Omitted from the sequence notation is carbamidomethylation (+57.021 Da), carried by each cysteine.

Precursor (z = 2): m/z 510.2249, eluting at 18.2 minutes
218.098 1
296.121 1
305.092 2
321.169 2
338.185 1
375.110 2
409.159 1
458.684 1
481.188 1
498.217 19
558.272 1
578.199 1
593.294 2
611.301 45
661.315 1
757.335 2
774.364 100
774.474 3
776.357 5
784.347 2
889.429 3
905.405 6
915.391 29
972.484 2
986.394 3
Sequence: NMYLCYR, 99%
Precursor error: -1.2 ppm
Explained intensity: 76%
Precursor neutral mass: 1018.435 Da
Order taken from the database: Y6-R7
Ions assigned: [(338.19, "y2"), (498.22, "y3"), (611.30, "y4"), (774.36, "y5"), (905.41, "y6"), (409.16, "b3"), (481.19, "y3-NH3"), (593.29, "y4-H2O"), (757.34, "y5-NH3"), (218.10, "a2")]

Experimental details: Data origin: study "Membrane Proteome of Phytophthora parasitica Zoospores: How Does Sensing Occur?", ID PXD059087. In terms of species, the sample is from Phytophthora nicotianae. Sample details: material: zoospore flagella membrane fraction; time: zoospore stage; medium: V8 liquid medium, then 2% water agar for 7 days, zoospores released in water; extract: membrane-enriched (Mem-PER), SDS-PAGE gel band in-gel tryptic digest. Protease for the digest: trypsin. Note that the instrument was timsTOF Pro.